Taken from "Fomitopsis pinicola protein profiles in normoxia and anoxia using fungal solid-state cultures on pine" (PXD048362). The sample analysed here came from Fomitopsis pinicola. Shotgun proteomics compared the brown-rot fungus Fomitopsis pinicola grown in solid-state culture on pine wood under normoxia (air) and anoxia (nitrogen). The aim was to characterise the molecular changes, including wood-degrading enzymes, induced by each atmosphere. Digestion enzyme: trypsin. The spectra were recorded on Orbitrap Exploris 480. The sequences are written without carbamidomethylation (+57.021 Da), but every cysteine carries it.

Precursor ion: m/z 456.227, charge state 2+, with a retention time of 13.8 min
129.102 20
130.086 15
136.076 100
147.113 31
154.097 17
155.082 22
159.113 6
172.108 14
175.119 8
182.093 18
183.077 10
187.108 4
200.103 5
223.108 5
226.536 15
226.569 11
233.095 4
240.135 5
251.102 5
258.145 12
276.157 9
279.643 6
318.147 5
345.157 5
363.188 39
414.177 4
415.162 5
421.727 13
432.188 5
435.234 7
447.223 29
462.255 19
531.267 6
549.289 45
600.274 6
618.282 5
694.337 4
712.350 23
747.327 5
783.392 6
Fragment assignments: {"y1 +K": 147.113, "y2 +E": 276.157, "y3 +S": 363.188, "y4 +V": 462.255, "y5 +S": 549.289, "y6 +Y": 712.350, "y7 +A": 783.392, "b2 +QA": 200.103, "y1-H2O": 129.102, "y1-NH3": 130.086, "y2-H2O": 258.145, "y6-H2O": 694.337, "b2-H2O": 182.093, "b2-NH3": 183.077, "b3-H2O": 345.157, "b4-H2O": 432.188, "b6-H2O": 618.282, "b7-H2O": 747.327, "a2": 172.108, "precursor-H2O++": 447.223, "internal-SV-CO": 159.113, "internal-SV": 187.108, "internal-YS-CO": 223.108, "internal-YS": 251.102, "imm. Y": 136.076}
Sequences that fit: {"QAYSVSEK": "99%"}
Chemical formula: C39H62N10O15 | Theoretical neutral mass: 910.4396 Da | Intensity explained: 77% | Backbone bonds with an ion: 7 of 7 | Observed mass: 910.439 Da